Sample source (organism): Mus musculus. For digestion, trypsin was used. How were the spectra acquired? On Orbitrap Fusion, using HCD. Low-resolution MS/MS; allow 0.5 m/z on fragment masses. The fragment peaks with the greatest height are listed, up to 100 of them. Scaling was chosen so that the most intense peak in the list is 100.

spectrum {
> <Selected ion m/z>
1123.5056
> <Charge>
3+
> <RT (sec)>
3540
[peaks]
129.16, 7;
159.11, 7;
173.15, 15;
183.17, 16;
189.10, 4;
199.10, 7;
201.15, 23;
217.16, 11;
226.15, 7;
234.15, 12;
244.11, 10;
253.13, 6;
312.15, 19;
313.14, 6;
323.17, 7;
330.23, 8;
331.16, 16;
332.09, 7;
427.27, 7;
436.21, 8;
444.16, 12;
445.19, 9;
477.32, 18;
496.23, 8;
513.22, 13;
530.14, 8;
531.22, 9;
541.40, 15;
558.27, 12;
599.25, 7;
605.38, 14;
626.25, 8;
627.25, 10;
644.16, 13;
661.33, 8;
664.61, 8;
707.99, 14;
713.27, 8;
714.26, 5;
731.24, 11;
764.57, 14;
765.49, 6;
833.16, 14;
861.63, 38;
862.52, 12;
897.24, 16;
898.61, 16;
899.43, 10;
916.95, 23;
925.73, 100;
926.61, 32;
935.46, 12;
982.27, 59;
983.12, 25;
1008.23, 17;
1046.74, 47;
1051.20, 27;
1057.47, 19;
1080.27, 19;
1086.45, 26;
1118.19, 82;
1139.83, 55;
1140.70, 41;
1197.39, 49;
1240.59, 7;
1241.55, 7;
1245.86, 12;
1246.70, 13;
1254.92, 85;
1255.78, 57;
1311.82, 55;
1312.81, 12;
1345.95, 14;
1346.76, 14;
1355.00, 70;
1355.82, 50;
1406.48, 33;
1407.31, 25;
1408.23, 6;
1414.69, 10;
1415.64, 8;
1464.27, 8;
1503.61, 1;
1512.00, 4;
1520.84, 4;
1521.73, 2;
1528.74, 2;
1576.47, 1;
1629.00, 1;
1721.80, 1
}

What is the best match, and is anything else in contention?
LSENNCSLDDWEIGAGHLSSSAFNSEKNESK
Confidence: secure, 99%

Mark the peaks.
925.73 = y18++, 1254.92 = y23++, 1355.00 = y25++, 982.27 = y19++, 1139.83 = y21++, 1197.39 = y22++, 1046.74 = y20++, 861.63 = y16++, 1406.48 = y26++ or b12+, 201.15 = b2+, 312.15 = b3-H2O+, 477.32 = y4+, 331.16 = b6++, 897.24 = y17++, 183.17 = b2-H2O+, 173.15 = a2+, 707.99 = y13++, 833.16 = y15++, 764.57 = y14++, 605.38 = y5+, 644.16 = b6-NH3+, 1245.86 = y23-H2O++, 935.46 = y8+, 234.15 = y2+, 444.16 = b4+, 558.27 = b5+, 217.16 = y2-NH3+, 731.24 = b7-NH3+, 1414.69 = y13+, 664.61 = y12++, 661.33 = b6+, 1415.64 = y13+ isotope, 330.23 = b3+, 1240.59 = y11+, 427.27 = b4-NH3+, 129.16 = y1-H2O+, 159.11 = immonium W, 1721.80 = y16+